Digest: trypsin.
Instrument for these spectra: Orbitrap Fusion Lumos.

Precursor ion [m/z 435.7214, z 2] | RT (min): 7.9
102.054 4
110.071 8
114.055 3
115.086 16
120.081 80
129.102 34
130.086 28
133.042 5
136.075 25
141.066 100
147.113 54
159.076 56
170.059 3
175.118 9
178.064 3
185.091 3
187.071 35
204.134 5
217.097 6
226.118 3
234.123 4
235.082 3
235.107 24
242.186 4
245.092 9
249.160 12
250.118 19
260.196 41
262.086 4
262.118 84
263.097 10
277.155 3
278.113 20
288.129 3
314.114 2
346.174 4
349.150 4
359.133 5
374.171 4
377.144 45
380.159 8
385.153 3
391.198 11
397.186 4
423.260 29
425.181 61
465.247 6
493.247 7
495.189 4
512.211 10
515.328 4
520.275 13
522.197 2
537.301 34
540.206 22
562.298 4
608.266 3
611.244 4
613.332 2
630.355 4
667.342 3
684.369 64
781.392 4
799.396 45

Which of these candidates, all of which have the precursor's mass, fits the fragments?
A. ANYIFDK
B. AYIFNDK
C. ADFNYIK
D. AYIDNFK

The peptide is ADFNYIK (C). Tally of matched b and y ions: 3 for A, 3 for B, 8 for C and 3 for D.

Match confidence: 0.99
Annotation: int FN (262.118); immonium F (120.081); y(5) (684.369); int FNY (425.181); a(2) (159.076); y(1) (147.113); int DFN (377.144); y(6) (799.396); y(2) (260.196); b(2) (187.071); y(1)-H2O (129.102); y(4) (537.301); y(3) (423.260); y(1)-NH3 (130.086); immonium Y (136.075); int DFNY (540.206); int NY (278.113); int NY-CO (250.118); y(4)-NH3 (520.275); int YI-CO (249.160); y(6)-H2O^2 (391.198); y(6)-H2O (781.392); b(5) (611.244); int FN-CO (234.123); y(2)-H2O (242.186); int YI (277.155); y(5)-NH3 (667.342)